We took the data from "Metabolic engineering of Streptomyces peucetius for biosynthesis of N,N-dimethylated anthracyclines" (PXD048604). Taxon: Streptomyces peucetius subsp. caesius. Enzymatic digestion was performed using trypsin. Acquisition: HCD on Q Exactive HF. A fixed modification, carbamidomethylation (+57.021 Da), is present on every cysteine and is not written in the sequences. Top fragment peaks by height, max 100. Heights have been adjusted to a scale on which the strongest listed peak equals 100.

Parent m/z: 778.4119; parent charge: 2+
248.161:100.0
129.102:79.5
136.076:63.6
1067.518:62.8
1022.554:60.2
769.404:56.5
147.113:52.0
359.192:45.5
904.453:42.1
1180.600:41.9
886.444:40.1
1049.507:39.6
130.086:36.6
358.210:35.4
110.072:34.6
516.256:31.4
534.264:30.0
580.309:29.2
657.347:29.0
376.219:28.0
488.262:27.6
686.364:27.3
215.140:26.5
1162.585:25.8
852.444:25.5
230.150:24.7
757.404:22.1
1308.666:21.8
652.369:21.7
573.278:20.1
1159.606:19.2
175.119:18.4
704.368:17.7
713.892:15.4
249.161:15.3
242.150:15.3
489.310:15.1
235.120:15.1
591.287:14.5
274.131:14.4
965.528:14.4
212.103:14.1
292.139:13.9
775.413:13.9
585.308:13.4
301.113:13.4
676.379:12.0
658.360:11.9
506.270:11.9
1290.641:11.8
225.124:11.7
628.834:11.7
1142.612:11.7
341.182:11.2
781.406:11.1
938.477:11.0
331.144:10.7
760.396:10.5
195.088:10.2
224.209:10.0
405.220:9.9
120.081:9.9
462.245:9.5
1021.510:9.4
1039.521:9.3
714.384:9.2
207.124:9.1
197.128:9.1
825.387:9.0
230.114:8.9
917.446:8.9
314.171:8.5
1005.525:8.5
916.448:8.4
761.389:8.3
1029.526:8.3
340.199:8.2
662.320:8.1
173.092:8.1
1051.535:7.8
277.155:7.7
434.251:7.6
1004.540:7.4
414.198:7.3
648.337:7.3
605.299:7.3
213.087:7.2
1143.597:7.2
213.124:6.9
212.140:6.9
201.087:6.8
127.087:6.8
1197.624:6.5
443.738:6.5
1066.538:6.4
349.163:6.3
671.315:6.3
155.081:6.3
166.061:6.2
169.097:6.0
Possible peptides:
1. ELGPHGLAEYLQTK - 0.99
PTMs: none | Formula: C70H110N18O22 | Bond coverage: 13 of 13 | Precursor neutral mass: 1554.809 Da | Order not fixed by the main ion series: none
Fragment assignments: {"147.113": "y1", "248.161": "y2", "376.219": "y3", "489.310": "y4", "652.369": "y5", "781.406": "y6", "852.444": "y7", "965.528": "y8", "1022.554": "y9", "1159.606": "y10", "580.309": "y10++", "628.834": "y11++", "657.347": "y12++", "713.892": "y13++", "534.264": "b5", "591.287": "b6", "704.368": "b7", "775.413": "b8", "904.453": "b9", "1067.518": "b10", "1180.600": "b11", "1308.666": "b12", "129.102": "y1-H2O", "130.086": "y1-NH3", "230.150": "y2-H2O", "358.210": "y3-H2O", "359.192": "y3-NH3", "1004.540": "y9-H2O", "1005.525": "y9-NH3", "648.337": "y12-H2O++", "225.124": "b2-H2O", "516.256": "b5-H2O", "573.278": "b6-H2O", "686.364": "b7-H2O", "757.404": "b8-H2O", "886.444": "b9-H2O", "1049.507": "b10-H2O", "1162.585": "b11-H2O", "1290.641": "b12-H2O", "215.140": "a2", "506.270": "a5", "676.379": "a7", "1039.521": "a10", "769.404": "p-H2O++", "127.087": "internal GP-CO", "155.081": "internal GP", "173.092": "internal AE-CO", "195.088": "internal HG", "201.087": "internal AE", "207.124": "internal PH-CO", "212.103": "internal QT-H2O", "230.114": "internal QT", "235.120": "internal PH", "242.150": "internal LQ", "249.161": "internal YL-CO", "277.155": "internal YL", "292.139": "internal GPH", "314.171": "internal LAE", "349.163": "internal GPHG", "110.072": "imm. H", "136.076": "imm. Y"}
Further peaks fit a co-eluting peptide: GDQILINDGNVELR (2+, m/z 778.41): y1 175.119, b3 301.113, b4 414.198, y8 916.448, y9 1029.526, y10 1142.612